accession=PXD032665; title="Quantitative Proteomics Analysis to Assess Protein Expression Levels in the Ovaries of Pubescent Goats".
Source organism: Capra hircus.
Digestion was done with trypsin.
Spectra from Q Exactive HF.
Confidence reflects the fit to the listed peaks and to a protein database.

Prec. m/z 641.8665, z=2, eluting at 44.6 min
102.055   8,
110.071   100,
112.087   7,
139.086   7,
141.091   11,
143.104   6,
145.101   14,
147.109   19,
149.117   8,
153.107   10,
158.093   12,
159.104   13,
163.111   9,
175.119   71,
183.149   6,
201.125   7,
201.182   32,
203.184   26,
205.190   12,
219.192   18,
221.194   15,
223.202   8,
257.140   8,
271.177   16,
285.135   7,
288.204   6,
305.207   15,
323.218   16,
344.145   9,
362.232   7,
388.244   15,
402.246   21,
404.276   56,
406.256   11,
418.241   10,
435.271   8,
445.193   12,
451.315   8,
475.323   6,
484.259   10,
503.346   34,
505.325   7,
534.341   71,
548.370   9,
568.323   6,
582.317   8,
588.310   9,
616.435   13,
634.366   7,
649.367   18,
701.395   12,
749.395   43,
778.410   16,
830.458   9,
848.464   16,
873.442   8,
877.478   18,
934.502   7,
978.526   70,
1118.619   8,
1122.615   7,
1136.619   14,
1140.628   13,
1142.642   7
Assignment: [+304.2054]-TVEDVFLR (confident, 99%)
Molecular formula: C51[13C]7H95N14[15N]O17
Cleavages seen: 7 of 7
Protein: Mitochondrial ribosomal protein S24 (MRPS24, A0A452FM18)
Organism: Capra hircus
Precursor neutral mass: 1281.718 Da
Assigned peaks: 102.06 is imm(E), 112.09 is imm(R-NH3), 158.09 is y1-NH3, 175.12 is y1, 271.18 is y2-NH3, 288.20 is y2, 344.15 is int(VED), 406.26 is b1, 418.24 is y3-NH3, 435.27 is y3, 505.33 is b2, 534.34 is y4, 634.37 is b3, 649.37 is y5, 749.40 is b4, 778.41 is y6, 830.46 is b5-H2O, 848.46 is b5, 877.48 is y7